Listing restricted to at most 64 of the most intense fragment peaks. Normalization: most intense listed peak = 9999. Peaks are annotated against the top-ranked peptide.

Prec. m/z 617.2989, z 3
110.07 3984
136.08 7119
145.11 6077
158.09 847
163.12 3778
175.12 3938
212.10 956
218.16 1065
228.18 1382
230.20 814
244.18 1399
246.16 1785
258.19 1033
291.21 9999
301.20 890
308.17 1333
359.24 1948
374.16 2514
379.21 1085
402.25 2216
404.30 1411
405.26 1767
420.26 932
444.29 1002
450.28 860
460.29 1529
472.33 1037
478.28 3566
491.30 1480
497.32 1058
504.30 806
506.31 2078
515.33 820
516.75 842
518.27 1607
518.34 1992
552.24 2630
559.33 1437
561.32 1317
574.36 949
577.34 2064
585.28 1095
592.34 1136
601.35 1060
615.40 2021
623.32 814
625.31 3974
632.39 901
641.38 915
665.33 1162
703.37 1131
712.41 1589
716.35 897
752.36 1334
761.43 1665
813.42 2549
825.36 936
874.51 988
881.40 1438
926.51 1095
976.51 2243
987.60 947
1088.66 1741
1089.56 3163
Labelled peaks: 291.21 -> y1 +K[iTRAQ4plex]; 420.26 -> y2 +E; 491.30 -> y3 +A; 592.34 -> y4 +T; 623.32 -> b4; 752.36 -> b5 +E; 881.40 -> b6 +E; 402.25 -> y2-H2O; 136.08 -> imm Y; 145.11 -> whole tag
Rank 1: [iTRAQ4plex]-FTTEEEVDYTAEK[iTRAQ4plex]
Chance of being right: 0.90
Formula: C76[13C]6H124N16[15N]2O30; Calculated monoisotopic mass: 1848.8873 Da; Mass error: -6.7 ppm; Matched intensity: 27%; Backbone bonds with an ion: 7 of 12; Residues whose order the peaks leave open: F1-E4, V7-Y9

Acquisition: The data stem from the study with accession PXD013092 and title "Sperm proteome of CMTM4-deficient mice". The sample derives from Mus musculus. Conditions of this sample: material: sperm; itraq mix: Cmtm4 knockout and wild type. Protease: trypsin. Run on Q Exactive.